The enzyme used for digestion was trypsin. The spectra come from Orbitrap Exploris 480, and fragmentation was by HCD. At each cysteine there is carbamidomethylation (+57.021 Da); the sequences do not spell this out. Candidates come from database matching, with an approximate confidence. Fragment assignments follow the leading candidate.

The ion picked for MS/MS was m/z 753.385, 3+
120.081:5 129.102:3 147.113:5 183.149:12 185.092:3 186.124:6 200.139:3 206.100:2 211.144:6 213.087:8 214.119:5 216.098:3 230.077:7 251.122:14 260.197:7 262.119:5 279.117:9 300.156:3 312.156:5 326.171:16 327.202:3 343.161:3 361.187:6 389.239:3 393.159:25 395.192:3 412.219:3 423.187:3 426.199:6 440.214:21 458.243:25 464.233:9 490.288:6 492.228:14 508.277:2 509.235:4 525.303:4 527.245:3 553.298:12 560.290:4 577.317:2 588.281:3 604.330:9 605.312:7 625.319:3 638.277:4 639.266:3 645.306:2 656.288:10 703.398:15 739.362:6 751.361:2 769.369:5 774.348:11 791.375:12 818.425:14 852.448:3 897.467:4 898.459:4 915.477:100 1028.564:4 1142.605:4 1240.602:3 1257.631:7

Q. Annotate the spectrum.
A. 147.11 [y1 +K], 260.20 [y2 +L], 389.24 [y3 +E], 490.29 [y4 +T], 604.33 [y5 +N], 703.40 [y6 +V], 818.43 [y7 +D], 915.48 [y8 +P], 458.24 [y8²⁺], 1028.56 [y9 +L], 1142.61 [y10 +N], 1257.63 [y11 +D], 279.12 [b2 +MF], 393.16 [b3 +N], 492.23 [b4 +V], 605.31 [b5 +L], 791.38 [b7 +GE], 129.10 [y1-H2O], 897.47 [y8-H2O], 898.46 [y8-NH3], 1240.60 [y11-NH3], 588.28 [b5-NH3], 645.31 [b6-NH3], 774.35 [b7-NH3], 251.12 [a2], 464.23 [a4], 577.32 [a5], 183.15 [int(PI-CO)], 185.09 [int(PD-CO)], 186.12 [int(NV-CO)], 211.14 [int(PI)], 213.09 [int(PD)], 214.12 [int(NV)], 216.10 [int(NT)], 230.08 [int(DN)], 262.12 [int(FN)], 300.16 [int(LGE)], 312.16 [int(PDV)], 326.17 [int(PID)], 327.20 [int(NVL)], 343.16 [int(IDN)], 361.19 [int(FNV)], 426.20 [int(PDVN)], 440.21 [int(PIDN)], 527.25 [int(PDVNT)], 553.30 [int(PIDNL)], 656.29 [int(PDVNTE)], 120.08 [immonium F]

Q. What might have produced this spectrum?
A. MFNVLGEPIDNLPDVNTELK
Estimated confidence: very high

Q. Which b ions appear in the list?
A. b2, b3, b4, b5 and b7.

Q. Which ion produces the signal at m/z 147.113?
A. Ion y1 is the peak at m/z 147.113: the last residue (K), charge 1+.

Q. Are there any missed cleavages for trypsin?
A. There are none.

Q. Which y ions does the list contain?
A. y1, y2, y3, y4, y5, y6, y7, y8, y9, y10 and y11.